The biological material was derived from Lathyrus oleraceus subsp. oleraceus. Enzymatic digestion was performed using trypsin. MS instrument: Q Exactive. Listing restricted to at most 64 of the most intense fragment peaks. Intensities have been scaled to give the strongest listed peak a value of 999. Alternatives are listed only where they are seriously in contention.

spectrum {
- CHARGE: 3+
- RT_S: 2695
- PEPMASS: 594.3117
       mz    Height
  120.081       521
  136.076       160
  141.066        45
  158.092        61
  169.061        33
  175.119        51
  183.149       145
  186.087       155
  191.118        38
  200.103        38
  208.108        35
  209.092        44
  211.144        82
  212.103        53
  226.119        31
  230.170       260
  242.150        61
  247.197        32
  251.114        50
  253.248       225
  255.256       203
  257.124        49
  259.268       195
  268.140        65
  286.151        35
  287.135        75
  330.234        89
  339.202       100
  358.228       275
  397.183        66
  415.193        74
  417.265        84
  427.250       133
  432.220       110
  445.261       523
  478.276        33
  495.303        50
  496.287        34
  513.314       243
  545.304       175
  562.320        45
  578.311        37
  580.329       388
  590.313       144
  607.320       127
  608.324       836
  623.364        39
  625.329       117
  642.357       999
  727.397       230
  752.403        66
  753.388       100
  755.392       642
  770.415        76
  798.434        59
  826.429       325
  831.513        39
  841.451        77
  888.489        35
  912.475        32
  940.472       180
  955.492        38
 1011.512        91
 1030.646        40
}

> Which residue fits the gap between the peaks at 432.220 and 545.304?
They sit 113.084 apart, and that matches leucine or isoleucine (L/I) (residue mass 113.084).

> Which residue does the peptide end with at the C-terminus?
E, glutamate.

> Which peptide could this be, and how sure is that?
1. [TMT6plex]-QSYFANAQPLQRE (prob. 0.99)

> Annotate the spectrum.
642.36 is y5, 608.32 is b3, 755.39 is b4, 445.26 is b2, 120.08 is imm. F, 580.33 is a3, 826.43 is b5, 358.23 is b1, 230.17 is tag ion, 727.40 is a4, 940.47 is b6, 545.30 is y4, 136.08 is imm. Y, 186.09 is AN internal, 183.15 is PL-CO internal, 590.31 is b3-H2O, 427.25 is b2-H2O, 625.33 is y5-NH3, 432.22 is y3, 339.20 is QPL internal, 753.39 is y6-NH3, 1011.51 is b7, 330.23 is a1, 417.27 is a2, 211.14 is PL internal, 841.45 is y7, 770.42 is y6, 287.14 is y2-NH3, 415.19 is y3-NH3, 752.40 is y6-H2O, 158.09 is AN-CO internal, 242.15 is LQ internal, 798.43 is a5, 495.30 is PLQR internal, 257.12 is ANA internal, 200.10 is AQ internal, 955.49 is y8, 286.15 is y2-H2O, 912.48 is a6, 226.12 is QP internal

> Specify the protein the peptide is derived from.
Cupin type-1 domain-containing protein (KIW84_033460, A0A9D5B356, Pisum sativum), residues 449 to 461 (other genes whose proteins hold it: 5).

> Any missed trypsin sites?
The missed-cleavage count is 1, with no cut after R12.

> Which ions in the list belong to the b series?
b1, b2, b3, b4, b5, b6 and b7.

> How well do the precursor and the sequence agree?
Referenced to the computed m/z of 594.3108, the error is +1.4 ppm.